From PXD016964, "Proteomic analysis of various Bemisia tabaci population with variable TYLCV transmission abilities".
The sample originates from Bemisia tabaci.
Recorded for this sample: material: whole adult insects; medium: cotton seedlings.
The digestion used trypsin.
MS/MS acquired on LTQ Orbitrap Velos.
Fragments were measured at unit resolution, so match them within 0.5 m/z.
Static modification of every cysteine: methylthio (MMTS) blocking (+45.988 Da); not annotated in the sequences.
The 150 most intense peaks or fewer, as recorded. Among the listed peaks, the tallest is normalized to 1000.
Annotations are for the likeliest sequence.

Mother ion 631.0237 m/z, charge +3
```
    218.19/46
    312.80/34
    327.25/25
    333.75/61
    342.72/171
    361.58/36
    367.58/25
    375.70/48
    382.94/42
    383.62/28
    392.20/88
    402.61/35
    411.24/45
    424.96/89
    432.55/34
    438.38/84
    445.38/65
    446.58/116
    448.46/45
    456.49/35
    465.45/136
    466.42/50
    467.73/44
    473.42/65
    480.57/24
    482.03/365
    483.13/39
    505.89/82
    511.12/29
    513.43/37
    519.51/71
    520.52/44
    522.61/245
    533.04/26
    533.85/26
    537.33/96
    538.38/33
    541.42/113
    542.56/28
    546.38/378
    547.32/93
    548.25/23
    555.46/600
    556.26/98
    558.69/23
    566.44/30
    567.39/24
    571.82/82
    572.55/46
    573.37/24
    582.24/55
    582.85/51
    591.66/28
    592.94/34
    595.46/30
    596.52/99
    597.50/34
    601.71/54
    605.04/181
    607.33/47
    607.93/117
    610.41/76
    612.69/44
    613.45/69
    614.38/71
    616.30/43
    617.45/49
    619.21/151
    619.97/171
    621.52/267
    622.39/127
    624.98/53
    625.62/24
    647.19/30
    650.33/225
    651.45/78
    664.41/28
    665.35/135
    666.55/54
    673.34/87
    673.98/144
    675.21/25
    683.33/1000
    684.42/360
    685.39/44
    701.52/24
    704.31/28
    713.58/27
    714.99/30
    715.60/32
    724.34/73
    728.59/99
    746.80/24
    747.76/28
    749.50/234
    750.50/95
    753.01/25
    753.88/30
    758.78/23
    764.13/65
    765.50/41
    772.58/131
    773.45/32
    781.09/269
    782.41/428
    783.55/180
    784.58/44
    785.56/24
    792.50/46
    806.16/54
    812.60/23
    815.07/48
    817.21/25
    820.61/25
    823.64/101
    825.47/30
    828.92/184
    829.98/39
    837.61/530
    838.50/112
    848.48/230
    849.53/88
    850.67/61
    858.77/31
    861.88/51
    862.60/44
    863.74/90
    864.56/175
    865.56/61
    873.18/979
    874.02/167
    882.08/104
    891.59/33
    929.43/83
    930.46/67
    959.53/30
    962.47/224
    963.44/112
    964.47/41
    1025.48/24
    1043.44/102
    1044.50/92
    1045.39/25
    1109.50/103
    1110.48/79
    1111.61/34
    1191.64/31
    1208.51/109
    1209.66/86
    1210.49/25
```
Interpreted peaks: y2 218.19 | y5 546.38 | y6 683.33 | y7 782.41 | y8 929.43 | y8²⁺ 465.45 | y9 1043.44 | y10²⁺ 571.82 | y11²⁺ 621.52 | b4 438.38 | b6 650.33 | b7 749.50 | b8 848.48 | b8²⁺ 424.96 | b9 962.47 | b9²⁺ 482.03 | b10 1109.50 | b10²⁺ 555.46 | b11 1208.51 | b11²⁺ 605.04 | b12²⁺ 673.34 | b14²⁺ 781.09 | b15²⁺ 837.61 | b16²⁺ 873.18 | y6-H2O 665.35 | y5+i 547.32 | b6+i 651.45 | y6-H2O+i 666.55 | y6+i 684.42 | b7+i 750.50 | y7+i 783.55 | b8+i 849.53 | b9+i 963.44 | b10+i 1110.48 | b11+i 1209.66
Rank 1: APIRPDVVNFVHTNIAK
Match confidence: very strong
Close rivals: none found
Modifications: none; Elemental formula: C86H139N25O23; Calculated monoisotopic mass: 1890.0476 Da; Matched intensity: 55%; Bond coverage: 11 of 16; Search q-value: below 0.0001; Protein match: Large ribosomal subunit protein uL4 C-terminal domain-containing protein (BEMITA_LOCUS12542, A0A9P0C6V3); Protein positions: 32-48; Neutral mass: 1890.049 Da; Order not shown by the fragments: A1-R4, P5-D6, T13-N14